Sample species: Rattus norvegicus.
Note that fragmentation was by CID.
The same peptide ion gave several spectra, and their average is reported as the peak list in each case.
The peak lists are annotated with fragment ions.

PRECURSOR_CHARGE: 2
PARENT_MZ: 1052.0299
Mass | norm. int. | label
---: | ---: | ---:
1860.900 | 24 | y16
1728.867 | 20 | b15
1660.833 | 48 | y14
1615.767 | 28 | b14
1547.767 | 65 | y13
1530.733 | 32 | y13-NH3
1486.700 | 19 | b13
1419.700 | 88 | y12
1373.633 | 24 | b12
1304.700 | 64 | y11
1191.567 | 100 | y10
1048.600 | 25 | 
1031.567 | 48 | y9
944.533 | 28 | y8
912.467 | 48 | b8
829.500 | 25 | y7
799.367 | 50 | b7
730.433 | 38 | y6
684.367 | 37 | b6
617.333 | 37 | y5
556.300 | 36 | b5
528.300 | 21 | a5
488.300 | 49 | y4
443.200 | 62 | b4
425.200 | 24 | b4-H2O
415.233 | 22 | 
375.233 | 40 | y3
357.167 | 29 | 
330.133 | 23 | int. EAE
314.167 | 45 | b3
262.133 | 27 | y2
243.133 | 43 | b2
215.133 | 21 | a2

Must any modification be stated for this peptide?
Yes - carbamidomethylation on C9.

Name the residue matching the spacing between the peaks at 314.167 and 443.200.
Peak-to-peak difference 129.033; matches glutamate (E), residue mass 129.043.

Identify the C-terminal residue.
Lysine, i.e. K.

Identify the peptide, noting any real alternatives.
IEAELQDIC[+57.0215]SDVLELLDK
Match confidence: 0.99

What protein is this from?
14-3-3 protein beta/alpha (Ywhab, P35213), residues 88 to 105.